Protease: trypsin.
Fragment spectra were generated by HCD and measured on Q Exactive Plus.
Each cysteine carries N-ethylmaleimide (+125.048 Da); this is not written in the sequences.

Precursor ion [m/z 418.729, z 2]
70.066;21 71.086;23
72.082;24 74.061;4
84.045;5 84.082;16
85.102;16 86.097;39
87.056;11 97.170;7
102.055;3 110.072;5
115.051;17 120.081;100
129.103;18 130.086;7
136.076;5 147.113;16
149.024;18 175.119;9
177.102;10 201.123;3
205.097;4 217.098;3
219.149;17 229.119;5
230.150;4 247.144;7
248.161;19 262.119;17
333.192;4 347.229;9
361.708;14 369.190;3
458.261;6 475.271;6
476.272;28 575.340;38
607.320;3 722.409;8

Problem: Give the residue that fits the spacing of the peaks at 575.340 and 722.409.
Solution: The spacing comes out at 147.069. That corresponds to phenylalanine (F), residue mass 147.068.

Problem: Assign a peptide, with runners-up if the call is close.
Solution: GGFVEVTK
Probability: 0.99

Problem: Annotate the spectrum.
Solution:
- 72.082: imm V
- 74.061: imm T
- 84.045: imm E-H2O
- 84.082: imm K-NH3
- 87.056: a_2
- 102.055: imm E
- 115.051: b_2
- 120.081: imm F
- 129.103: y_1-H2O
- 130.086: y_1-NH3
- 147.113: y_1
- 177.102: int(GF-CO)
- 201.123: int(VT)
- 205.097: int(GF)
- 219.149: int(FV-CO)
- 229.119: int(VE)
- 230.150: y_2-H2O
- 247.144: int(FV)
- 248.161: y_2
- 262.119: b_3
- 347.229: y_3
- 361.708: y_6^2+
- 458.261: y_4-H2O
- 476.272: y_4
- 575.340: y_5
- 722.409: y_6

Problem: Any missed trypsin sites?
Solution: Missed cleavages: none.

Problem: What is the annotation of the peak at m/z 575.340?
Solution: m/z 575.340: y_5, the last 5 residues (VEVTK), charge 1+.